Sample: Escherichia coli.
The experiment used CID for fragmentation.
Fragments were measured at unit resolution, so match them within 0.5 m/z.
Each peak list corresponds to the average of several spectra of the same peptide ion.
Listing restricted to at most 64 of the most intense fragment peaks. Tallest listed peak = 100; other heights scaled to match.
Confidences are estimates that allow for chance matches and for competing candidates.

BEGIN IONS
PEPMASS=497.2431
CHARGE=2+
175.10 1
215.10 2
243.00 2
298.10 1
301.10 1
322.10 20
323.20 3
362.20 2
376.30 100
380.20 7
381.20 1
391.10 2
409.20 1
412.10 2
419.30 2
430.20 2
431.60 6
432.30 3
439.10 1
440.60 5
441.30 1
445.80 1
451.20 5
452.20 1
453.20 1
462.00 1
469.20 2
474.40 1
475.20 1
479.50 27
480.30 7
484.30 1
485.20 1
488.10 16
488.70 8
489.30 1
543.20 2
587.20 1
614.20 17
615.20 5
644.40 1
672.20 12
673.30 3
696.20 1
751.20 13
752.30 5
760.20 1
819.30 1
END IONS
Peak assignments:
y2	322.10
y3	451.20
y4	614.20
y5	751.20
y5 2+	376.30
y6 2+	440.60
b2	243.00
b3	380.20
b5	672.20
y6-H2O 2+	431.60
b3-H2O	362.20
prec-H2O 2+	488.10
b3 isotope	381.20
y3 isotope	452.20
y4 isotope	615.20
b5 isotope	673.30
y5 isotope	752.30
Call: LEHYEFR
Assignment confidence: confident, 99%
Lower-ranked matches: none found
Molecular formula: C46H64N12O13; Intensity explained: 73%; Bonds covered: 5 of 6; Protein's organism: Escherichia coli; Order not fixed by the main ion series: F6-R7